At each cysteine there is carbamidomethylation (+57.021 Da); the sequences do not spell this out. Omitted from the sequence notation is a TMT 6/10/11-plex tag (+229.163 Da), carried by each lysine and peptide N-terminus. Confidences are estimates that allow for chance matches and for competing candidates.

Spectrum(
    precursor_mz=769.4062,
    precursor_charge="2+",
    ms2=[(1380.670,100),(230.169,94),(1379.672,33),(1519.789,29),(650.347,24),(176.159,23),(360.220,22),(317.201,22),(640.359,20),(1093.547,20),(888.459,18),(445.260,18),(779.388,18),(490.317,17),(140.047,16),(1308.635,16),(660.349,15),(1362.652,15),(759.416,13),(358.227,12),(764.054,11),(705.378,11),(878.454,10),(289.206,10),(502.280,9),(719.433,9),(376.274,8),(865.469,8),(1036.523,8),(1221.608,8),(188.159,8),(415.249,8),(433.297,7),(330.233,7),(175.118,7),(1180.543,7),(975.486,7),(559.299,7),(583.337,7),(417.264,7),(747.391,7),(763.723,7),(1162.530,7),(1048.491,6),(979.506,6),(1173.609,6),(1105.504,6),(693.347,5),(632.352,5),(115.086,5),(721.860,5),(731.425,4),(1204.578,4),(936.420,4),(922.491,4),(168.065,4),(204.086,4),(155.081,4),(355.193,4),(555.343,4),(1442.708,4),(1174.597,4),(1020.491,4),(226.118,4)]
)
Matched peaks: y1 (376.27); y2 (433.30); y3 (490.32); y4 (650.35); y5 (779.39); y6 (878.45); y7 (979.51); y8 (1036.52); y9 (1093.55); y10 (1221.61); b1 (317.20); b2 (445.26); b3 (502.28); b4 (559.30); b5 (660.35); b6 (759.42); b7 (888.46); b8 (1048.49); b9 (1105.50); b10 (1162.53); y10-NH3 (1204.58); a1 (289.21); a2 (417.26); a5 (632.35); a6 (731.43); a8 (1020.49); whole tag (230.17)
Candidate peptides:
1. SQGGTVECGGK	99%
Theoretical neutral mass: 1536.7972 Da
Precursor mass error: +0.4 ppm
Matched intensity: 46%
Neutral mass: 1536.798 Da
Stretches of unproven order: none

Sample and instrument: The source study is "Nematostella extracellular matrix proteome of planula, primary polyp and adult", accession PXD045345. Species sampled: Nematostella vectensis. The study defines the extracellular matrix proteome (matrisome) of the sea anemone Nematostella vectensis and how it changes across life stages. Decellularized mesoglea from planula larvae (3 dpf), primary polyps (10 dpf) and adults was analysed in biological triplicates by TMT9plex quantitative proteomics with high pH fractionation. Conditions of this sample: material: decellularized mesoglea (extracellular matrix). Cleavage enzyme: trypsin. MS instrument: Q Exactive.